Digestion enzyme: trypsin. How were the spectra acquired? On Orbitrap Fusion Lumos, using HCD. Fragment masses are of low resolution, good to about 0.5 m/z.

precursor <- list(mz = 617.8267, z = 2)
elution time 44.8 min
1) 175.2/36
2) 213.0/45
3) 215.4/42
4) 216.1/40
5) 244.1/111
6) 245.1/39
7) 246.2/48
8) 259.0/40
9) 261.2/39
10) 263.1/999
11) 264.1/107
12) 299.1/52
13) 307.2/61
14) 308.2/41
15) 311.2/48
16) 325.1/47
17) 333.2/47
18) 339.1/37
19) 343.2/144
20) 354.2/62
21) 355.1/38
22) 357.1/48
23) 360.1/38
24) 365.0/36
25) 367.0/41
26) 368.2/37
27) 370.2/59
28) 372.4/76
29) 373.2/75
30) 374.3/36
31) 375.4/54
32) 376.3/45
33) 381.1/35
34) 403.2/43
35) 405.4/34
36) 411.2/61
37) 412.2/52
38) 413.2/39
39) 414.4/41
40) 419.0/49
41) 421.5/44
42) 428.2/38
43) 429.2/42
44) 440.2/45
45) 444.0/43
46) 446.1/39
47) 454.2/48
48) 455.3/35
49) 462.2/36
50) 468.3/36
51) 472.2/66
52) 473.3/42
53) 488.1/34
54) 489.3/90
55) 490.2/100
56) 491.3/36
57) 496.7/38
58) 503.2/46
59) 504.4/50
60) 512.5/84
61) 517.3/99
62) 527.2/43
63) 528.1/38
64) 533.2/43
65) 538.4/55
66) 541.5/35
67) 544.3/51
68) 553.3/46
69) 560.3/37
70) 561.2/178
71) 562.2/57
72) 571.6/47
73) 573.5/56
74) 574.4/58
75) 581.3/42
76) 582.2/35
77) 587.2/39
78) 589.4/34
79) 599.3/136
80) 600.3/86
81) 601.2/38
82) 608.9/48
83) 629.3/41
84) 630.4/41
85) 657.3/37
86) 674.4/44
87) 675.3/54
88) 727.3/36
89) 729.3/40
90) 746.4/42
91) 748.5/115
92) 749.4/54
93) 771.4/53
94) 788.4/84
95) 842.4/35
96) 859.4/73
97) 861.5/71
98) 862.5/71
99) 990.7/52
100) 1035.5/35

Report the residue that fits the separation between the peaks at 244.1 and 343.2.
With a residue mass of 99.1, valine (V) matches the gap of 99.1.

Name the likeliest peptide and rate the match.
NEVFAIGGAIPF (very likely)

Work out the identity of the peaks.
a_2 at 216.1; b_2 at 244.1; y_2 at 263.1; b_3-H2O at 325.1; b_3 at 343.2; y_4-H2O at 429.2; a_4 at 462.2; b_4-H2O at 472.2; b_4 at 490.2; b_4 M+1 at 491.3; y_5 at 504.4; b_5-NH3 at 544.3; b_5 or y_6 at 561.2; b_6-NH3 at 657.3; b_8 at 788.4; b_9-NH3 at 842.4; b_9 at 859.4